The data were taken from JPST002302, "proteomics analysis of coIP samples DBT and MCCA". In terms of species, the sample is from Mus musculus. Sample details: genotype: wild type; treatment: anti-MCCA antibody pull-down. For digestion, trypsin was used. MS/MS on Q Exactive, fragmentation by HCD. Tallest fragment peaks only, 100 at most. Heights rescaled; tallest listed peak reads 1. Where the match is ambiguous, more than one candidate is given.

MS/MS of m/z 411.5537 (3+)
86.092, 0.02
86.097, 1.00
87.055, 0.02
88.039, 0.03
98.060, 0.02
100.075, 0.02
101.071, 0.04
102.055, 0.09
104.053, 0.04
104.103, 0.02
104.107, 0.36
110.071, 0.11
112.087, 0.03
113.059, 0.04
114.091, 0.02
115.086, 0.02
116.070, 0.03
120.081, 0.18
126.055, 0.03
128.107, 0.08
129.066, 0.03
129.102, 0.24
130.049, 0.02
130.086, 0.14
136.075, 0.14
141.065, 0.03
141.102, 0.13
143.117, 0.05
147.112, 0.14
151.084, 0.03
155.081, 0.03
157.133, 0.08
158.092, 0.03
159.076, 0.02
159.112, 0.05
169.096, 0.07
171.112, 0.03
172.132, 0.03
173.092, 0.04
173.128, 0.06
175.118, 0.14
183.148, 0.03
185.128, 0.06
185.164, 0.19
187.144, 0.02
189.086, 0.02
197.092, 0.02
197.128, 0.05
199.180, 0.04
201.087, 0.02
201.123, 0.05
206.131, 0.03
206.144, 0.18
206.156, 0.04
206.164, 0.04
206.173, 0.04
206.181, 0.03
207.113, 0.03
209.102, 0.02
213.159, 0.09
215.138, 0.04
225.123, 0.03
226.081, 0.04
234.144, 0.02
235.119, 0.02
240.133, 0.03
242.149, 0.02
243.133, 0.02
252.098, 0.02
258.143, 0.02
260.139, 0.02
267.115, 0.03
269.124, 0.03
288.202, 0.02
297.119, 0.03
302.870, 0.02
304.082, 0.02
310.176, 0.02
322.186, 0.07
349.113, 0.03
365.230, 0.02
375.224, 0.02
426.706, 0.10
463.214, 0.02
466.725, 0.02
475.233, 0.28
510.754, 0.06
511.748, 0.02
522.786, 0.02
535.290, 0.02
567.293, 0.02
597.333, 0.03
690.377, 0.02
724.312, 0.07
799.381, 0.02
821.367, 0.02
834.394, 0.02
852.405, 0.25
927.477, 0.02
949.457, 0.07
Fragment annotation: 86.097 = immonium L/I, 129.102 = y(1)-18, 130.086 = y(1)-17, 147.112 = y(1), 185.164 = a(2), 187.144 = y(3)^2, 213.159 = b(2), 466.725 = y(8)-17^2, 475.233 = y(8)^2, 510.754 = y(9)^2, 567.293 = y(10)^2, 949.457 = y(8)
Potential peptides:
1. VLALPPESLIK + an iron(III) ion in place of three protons (+52.911 Da) (site open) 0.50
2. VLAPLPESLIK plus an iron(III) ion in place of three protons (+52.911 Da), site not determined 0.40
The order of two neighbouring residues is in doubt.